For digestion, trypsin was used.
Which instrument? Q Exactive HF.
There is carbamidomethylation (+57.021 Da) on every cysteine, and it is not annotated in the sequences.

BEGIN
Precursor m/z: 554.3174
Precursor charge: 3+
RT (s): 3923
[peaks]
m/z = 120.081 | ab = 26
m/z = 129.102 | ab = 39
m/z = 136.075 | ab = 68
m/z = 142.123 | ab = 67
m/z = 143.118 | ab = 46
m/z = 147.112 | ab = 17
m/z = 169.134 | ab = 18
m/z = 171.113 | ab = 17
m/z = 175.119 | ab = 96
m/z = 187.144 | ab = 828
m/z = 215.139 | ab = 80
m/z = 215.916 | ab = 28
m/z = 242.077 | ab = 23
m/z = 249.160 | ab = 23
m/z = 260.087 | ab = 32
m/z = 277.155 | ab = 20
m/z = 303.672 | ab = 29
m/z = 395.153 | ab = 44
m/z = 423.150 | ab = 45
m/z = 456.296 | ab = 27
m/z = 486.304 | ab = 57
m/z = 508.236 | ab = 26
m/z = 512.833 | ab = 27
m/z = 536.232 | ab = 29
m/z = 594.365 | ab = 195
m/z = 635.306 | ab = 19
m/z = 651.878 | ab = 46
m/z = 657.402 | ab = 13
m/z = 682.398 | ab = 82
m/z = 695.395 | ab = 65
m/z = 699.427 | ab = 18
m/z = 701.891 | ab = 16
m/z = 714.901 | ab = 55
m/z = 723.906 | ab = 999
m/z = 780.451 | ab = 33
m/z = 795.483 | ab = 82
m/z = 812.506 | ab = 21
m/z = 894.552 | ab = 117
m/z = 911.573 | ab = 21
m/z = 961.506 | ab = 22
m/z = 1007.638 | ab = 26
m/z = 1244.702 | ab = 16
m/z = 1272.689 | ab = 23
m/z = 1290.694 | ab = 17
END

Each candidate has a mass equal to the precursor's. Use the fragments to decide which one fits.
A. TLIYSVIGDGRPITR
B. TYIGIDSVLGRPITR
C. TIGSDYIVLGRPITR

C, TIGSDYIVLGRPITR.

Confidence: 99%
Peaks accounted for: imm(Y) = 136.075 | int. IG-CO = 143.118 | int. IG = 171.113 | y1 = 175.119 | a2 = 187.144 | b2 = 215.139 | int. GSD-H2O = 242.077 | int. YI-CO = 249.160 | int. GSD = 260.087 | int. YI = 277.155 | int. GSDY = 423.150 | y8^2 = 456.296 | y4 = 486.304 | y9^2 = 512.833 | y10^2 = 594.365 | y11^2 = 651.878 | y6-NH3 = 682.398 | y12^2 = 695.395 | y6 = 699.427 | y13-H2O^2 = 714.901 | y13^2 = 723.906 | y14^2 = 780.451 | y7-NH3 = 795.483 | y7 = 812.506 | y8-NH3 = 894.552 | y8 = 911.573 | y9-NH3 = 1007.638 | a12 = 1244.702 | b12 = 1272.689